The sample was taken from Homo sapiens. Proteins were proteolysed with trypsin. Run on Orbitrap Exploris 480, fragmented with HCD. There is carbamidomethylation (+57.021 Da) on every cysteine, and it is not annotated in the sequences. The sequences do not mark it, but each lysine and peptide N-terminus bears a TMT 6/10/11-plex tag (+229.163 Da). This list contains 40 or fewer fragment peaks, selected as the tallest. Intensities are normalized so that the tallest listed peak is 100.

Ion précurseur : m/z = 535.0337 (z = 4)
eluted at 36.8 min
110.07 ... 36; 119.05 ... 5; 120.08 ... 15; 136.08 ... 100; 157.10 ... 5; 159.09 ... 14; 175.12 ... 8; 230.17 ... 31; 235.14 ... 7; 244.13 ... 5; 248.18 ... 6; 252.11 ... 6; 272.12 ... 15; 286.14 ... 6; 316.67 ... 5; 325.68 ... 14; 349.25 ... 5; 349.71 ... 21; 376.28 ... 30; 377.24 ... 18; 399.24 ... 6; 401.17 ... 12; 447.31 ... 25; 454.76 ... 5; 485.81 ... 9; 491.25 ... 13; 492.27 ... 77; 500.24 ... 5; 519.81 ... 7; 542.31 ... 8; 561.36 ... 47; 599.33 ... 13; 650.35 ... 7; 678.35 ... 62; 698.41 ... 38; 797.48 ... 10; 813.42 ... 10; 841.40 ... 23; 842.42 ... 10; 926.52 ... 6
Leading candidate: FN[Deamidated]WYVDGVEVHNAK
Estimated confidence: high
Modified residues: deamidation on N2 | Elemental formula: C94[13C]8H147N21[15N]2O27 | Precursor error: +0.5 ppm | Matched intensity: 86% | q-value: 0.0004 | Order taken from the database: D6-V8
Peak identities: imm. H at 110.07; imm. F at 120.08; imm. Y at 136.08; GV internal at 157.10; imm. W at 159.09; intact tag at 230.17; HN internal at 252.11; VDG internal at 272.12; GVE internal at 286.14; a1 at 349.25; y4^2 at 349.71; y1 at 376.28; b1 at 377.24; y5^2 at 399.24; DGVE internal at 401.17; y2 at 447.31; y6-18^2 at 454.76; b2 at 492.27; y3 at 561.36; y9^2 at 599.33; a3 at 650.35; b3 at 678.35; y4 at 698.41; y5 at 797.48; a4 at 813.42; b4 at 841.40; y6 at 926.52